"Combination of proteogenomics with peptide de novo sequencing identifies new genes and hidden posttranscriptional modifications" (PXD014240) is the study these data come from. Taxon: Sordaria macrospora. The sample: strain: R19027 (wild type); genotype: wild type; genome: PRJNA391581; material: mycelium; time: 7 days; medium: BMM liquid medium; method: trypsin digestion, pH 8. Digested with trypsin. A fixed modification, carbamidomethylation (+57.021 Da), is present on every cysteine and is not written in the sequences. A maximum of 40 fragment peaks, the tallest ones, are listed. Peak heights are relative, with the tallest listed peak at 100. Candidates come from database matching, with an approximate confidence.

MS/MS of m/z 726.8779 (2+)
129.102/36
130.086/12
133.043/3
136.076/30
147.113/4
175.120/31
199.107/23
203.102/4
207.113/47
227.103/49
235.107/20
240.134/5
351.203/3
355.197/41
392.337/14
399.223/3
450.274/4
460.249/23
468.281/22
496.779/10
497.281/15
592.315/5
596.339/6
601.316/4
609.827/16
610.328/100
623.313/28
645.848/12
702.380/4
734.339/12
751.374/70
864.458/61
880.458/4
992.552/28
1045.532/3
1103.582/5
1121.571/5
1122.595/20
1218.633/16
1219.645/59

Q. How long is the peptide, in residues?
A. Its length is 12 residues.

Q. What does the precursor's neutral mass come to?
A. 1451.741 Da, where the mass equals 2 times (m/z − 1.00728).

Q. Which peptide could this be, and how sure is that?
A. YAPEKIQYGIDR
Confidence in the match: confident, 99%

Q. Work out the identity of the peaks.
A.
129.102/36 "unassigned"
130.086/12 "unassigned"
133.043/3 "unassigned"
136.076/30 "imm(Y)"
147.113/4 "unassigned"
175.120/31 "y1"
199.107/23 "PE-CO internal"
203.102/4 "unassigned"
207.113/47 "a2"
227.103/49 "PE internal"
235.107/20 "b2"
240.134/5 "unassigned"
351.203/3 "unassigned"
355.197/41 "PEK internal"
392.337/14 "unassigned"
399.223/3 "unassigned"
450.274/4 "unassigned"
460.249/23 "y4"
468.281/22 "PEKI internal"
496.779/10 "y8++"
497.281/15 "unassigned"
592.315/5 "unassigned"
596.339/6 "PEKIQ internal"
601.316/4 "y10-NH3++"
609.827/16 "y10++"
610.328/100 "unassigned"
623.313/28 "y5"
645.848/12 "unassigned"
702.380/4 "b6"
734.339/12 "y6-NH3"
751.374/70 "y6"
864.458/61 "y7"
880.458/4 "unassigned"
992.552/28 "y8"
1045.532/3 "unassigned"
1103.582/5 "y9-H2O"
1121.571/5 "unassigned"
1122.595/20 "unassigned"
1218.633/16 "y10"
1219.645/59 "unassigned"

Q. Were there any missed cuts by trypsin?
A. Missed sites: 1, after K5.

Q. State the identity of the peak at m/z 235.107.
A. The ion b2 gives the peak at m/z 235.107; it corresponds to the first 2 residues (YA), charge 1+.

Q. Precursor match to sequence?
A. Error in ppm: +0.3 (calculated m/z 726.8777).